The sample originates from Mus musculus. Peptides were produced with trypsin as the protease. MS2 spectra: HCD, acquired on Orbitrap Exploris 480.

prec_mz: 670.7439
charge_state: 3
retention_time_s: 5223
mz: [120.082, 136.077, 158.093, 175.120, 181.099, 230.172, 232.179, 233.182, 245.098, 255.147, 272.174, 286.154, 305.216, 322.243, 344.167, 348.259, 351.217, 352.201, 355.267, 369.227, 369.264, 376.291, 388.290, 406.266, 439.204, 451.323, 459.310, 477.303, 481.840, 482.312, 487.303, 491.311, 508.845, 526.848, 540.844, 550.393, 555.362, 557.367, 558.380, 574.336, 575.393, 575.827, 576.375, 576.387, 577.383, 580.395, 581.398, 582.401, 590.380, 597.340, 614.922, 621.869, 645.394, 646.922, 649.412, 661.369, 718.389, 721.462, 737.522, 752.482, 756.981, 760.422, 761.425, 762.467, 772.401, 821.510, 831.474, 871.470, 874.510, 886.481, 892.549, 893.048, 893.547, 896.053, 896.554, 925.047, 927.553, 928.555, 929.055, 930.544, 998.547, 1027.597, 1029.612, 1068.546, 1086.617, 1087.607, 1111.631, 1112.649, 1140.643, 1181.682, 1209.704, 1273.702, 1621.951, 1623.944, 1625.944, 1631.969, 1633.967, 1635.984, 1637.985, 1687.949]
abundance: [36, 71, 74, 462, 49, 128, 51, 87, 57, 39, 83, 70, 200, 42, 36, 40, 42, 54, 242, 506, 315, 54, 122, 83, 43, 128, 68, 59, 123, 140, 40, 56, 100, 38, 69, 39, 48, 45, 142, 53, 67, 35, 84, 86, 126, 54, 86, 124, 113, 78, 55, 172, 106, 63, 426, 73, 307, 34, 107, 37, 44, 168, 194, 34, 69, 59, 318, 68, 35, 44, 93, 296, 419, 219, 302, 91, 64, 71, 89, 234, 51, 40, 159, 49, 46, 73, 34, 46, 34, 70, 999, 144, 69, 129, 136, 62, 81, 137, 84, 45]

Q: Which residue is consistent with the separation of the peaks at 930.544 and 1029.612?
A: Gap: 99.068 | Match: valine (V) | Residue mass: 99.068

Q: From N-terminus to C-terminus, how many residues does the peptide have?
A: Length: 13 residues.

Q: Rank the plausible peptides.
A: [TMTpro]-K[TMTpro]PM[Oxidation]VVLGSSALQR
How sure: very strong
Lower-ranked matches: none in contention

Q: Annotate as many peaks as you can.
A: 158.09 = y1-NH3, 175.12 = y1, 286.15 = y2-NH3, 305.22 = tag ion, 344.17 = int(PM[Oxidation]V), 369.26 = b1^2, 487.30 = y4, 491.31 = b3^2, 540.84 = b4^2, 574.34 = y5, 590.38 = b5^2, 646.92 = b6^2, 649.41 = precursor-CH4SO^3, 661.37 = y6, 718.39 = y7, 737.52 = b1, 762.47 = b9^2, 831.47 = y8, 930.54 = y9, 1029.61 = y10, 1112.65 = y11-CH4SO, 1209.70 = y12-CH4SO, 1273.70 = y12

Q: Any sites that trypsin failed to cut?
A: Zero missed sites.